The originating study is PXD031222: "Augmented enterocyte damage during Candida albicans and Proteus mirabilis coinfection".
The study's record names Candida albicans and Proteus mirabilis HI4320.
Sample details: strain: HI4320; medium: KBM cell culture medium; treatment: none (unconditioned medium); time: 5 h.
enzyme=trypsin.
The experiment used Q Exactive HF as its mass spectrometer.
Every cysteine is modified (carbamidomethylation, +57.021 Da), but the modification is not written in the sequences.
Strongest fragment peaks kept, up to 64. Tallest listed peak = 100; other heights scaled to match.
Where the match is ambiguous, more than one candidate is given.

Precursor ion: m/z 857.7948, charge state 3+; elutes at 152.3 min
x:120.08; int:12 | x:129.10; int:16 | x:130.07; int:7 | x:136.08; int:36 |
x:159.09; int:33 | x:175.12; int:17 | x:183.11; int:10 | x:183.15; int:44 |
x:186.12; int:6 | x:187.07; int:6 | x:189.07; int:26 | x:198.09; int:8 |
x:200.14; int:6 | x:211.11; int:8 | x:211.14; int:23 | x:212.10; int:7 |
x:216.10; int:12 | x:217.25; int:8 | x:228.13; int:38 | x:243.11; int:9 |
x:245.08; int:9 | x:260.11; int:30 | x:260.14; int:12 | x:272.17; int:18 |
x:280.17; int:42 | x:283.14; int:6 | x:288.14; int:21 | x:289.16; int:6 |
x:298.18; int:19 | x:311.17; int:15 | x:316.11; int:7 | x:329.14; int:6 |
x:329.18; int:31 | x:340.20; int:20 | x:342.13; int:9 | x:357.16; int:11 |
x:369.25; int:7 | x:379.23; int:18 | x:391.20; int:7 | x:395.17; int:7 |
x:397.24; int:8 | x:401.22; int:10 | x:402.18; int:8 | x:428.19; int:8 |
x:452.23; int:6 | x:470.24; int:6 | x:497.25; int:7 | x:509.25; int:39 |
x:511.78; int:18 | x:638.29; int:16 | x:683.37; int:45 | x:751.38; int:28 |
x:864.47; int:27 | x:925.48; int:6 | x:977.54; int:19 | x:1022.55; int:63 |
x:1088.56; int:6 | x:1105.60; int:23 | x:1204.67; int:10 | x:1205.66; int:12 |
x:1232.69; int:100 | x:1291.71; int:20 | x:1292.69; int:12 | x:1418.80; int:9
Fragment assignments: 159.09 is imm(W), 175.12 is y1, 200.14 is a2, 211.11 is b2-17, 212.10 is PGG internal, 228.13 is b2, 272.17 is y2, 280.17 is PIS-18 internal, 298.18 is PIS internal, 311.17 is b3-18, 316.11 is ADE internal, 329.18 is b3, 340.20 is PGGK internal, 342.13 is DEP internal, 397.24 is PISV internal, 401.22 is TWL internal, 402.18 is NTW internal, 497.25 is b4-18, 511.78 is y9^2, 683.37 is y5, 1022.55 is y9, 1232.69 is y11, 1418.80 is y13
Suggested sequence: LNTWLADEPISVPIPGGKPWQPR
ID confidence: highly likely
Theoretical neutral mass: 2570.3645 Da
Precursor mass error: -0.8 ppm
Intensity explained: 47%
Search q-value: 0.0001
From protein: Penicillin-binding protein 1B (mrcB, B4EUE0)
Probably co-isolated: MGAYSVQLLLEGYGGR, 2+, precursor 857.43. Ions: 189.07 is b2, 260.11 is b3, 289.16 is y3, 452.23 is y4, 509.25 is y5, 638.29 is y6, 751.38 is y7, 977.54 is y9, 1105.60 is y10, 1204.67 is y11, 1291.71 is y12